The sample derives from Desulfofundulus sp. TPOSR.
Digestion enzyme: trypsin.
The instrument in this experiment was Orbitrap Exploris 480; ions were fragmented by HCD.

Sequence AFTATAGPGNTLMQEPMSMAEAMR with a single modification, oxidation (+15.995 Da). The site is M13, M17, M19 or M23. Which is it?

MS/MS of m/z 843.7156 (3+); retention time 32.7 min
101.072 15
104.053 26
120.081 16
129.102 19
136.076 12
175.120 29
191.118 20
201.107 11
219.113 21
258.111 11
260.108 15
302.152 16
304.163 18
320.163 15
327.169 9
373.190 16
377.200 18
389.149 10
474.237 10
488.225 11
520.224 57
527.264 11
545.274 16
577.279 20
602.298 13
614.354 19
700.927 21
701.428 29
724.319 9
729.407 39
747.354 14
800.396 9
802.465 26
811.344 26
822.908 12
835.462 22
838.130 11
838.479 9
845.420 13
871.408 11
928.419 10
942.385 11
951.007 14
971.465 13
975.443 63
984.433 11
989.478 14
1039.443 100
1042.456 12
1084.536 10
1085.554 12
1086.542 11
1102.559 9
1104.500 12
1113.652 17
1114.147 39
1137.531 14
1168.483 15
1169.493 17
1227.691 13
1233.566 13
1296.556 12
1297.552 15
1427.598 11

ion(s): y6 at 724.319 and y7 at 811.344 | fits: M19 | does not fit: M17. y3 at 377.200 and y5 at 577.279 can be explained by M19 but not by M23. Agreement with y9++ at 520.224, y7 at 811.344 and y9 at 1039.443 is found for M19 but not for M13. The modification resides on M19; written in full, AFTATAGPGNTLMQEPMSM[Oxidation]AEAMR.

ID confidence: 99%
Assigned peaks: [(175.120, "y1"), (377.200, "y3"), (577.279, "y5"), (724.319, "y6"), (811.344, "y7"), (942.385, "y8"), (1039.443, "y9"), (520.224, "y9++"), (1168.483, "y10"), (1296.556, "y11"), (1427.598, "y12"), (219.113, "b2"), (320.163, "b3"), (989.478, "b11"), (1102.559, "b12"), (488.225, "y4-H2O"), (747.354, "y7-CH4SO"), (975.443, "y9-CH4SO"), (201.107, "b2-H2O"), (302.152, "b3-H2O"), (373.190, "b4-H2O"), (474.237, "b5-H2O"), (545.274, "b6-H2O"), (602.298, "b7-H2O"), (871.408, "b10-NH3"), (971.465, "b11-H2O"), (1084.536, "b12-H2O"), (191.118, "a2"), (258.111, "internal QE"), (260.108, "internal MQ"), (327.169, "internal TAGP"), (389.149, "internal MQE"), (101.072, "imm Q"), (104.053, "imm M"), (120.081, "imm F"), (1169.493, "y10 iso1"), (1297.552, "y11 iso1")]